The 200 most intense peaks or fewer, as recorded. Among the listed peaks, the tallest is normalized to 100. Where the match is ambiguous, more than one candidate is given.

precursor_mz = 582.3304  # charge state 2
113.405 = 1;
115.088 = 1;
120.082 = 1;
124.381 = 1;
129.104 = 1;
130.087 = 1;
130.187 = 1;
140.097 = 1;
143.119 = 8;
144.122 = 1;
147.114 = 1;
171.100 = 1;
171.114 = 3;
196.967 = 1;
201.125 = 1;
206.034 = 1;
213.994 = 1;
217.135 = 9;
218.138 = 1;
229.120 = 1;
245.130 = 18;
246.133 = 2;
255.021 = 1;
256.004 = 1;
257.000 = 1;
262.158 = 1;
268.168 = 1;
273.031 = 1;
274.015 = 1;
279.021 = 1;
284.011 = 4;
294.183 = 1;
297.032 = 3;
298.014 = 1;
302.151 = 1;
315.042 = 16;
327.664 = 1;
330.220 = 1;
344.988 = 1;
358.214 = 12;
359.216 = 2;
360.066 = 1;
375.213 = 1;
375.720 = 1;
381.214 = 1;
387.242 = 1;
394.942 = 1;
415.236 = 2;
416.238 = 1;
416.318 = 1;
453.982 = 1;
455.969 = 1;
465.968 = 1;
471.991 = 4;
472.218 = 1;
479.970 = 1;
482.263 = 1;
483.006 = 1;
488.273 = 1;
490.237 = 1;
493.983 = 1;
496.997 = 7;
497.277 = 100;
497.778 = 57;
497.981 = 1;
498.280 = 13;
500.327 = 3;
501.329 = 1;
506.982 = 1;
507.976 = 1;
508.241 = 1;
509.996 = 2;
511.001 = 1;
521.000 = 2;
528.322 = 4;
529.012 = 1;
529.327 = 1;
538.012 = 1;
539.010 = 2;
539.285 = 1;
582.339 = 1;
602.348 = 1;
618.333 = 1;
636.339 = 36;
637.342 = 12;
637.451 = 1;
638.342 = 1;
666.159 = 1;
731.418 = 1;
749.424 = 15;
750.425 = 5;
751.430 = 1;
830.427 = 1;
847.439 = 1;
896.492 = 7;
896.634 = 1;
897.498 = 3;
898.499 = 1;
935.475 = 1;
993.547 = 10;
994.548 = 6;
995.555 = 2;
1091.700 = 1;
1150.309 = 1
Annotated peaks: 147.11 [y1 +K], 294.18 [y2 +F], 381.21 [y3 +S], 482.26 [y4 +T], 539.29 [y5 +G], 636.34 [y6 +P], 749.42 [y7 +L], 375.21 [y7(2+)], 896.49 [y8 +F], 993.55 [y9 +P], 497.28 [y9(2+)], 171.11 [b2 +GL], 268.17 [b3 +P], 415.24 [b4 +F], 528.32 [b5 +L], 129.10 [y1-H2O], 130.09 [y1-NH3], 618.33 [y6-H2O], 731.42 [y7-H2O], 488.27 [y9-H2O(2+)], 143.12 [a2], 387.24 [a4], 500.33 [a5], 217.14 [int(PF-CO)], 245.13 [int(PF)], 358.21 [int(LPF)], 120.08 [imm(F)], 144.12 [a2 M+1], 218.14 [int(PF-CO) M+1], 246.13 [int(PF) M+1], 359.22 [int(LPF) M+1], 416.24 [b4 M+1], 497.78 [y9(2+) M+1], 498.28 [y9(2+) M+2], 501.33 [a5 M+1], 529.33 [b5 M+1], 637.34 [y6 M+1], 638.34 [y6 M+2], 750.43 [y7 M+1], 751.43 [y7 M+2], 897.50 [y8 M+1], 898.50 [y8 M+2], 994.55 [y9 M+1], 995.56 [y9 M+2]
Peptide: GLPFLPGTSFK
Est. probability: 0.90
Modifications: none
Formula: C57H86N12O14
Monoisotopic mass: 1162.6386 Da
Share of listed intensity explained: 85%
Bonds covered: 9 of 10
From protein: EF-hand domain-containing protein 1 (EFHC1, Q5JVL4)
Location: 8-18
Stretches of unproven order: G1-L2

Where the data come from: Biological source: Homo sapiens. Fragmentation technique: HCD.